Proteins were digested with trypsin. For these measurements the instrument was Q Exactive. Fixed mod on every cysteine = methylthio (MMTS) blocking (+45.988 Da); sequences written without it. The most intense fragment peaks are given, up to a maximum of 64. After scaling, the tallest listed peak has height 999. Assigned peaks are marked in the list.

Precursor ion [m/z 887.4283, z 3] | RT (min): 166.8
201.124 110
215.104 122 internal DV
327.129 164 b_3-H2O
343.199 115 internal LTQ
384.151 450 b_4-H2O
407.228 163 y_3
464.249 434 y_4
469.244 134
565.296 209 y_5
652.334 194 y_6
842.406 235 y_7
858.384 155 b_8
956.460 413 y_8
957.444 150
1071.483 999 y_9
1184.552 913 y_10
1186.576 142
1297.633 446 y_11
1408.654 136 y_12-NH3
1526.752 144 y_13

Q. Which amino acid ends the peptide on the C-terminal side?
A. K, that is, lysine.

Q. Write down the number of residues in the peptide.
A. It has 23 residues.

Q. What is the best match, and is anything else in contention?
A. {"ESQGIDVEYLTQLLDNW[Trp->Kynurenin]STGPYK": "90%"}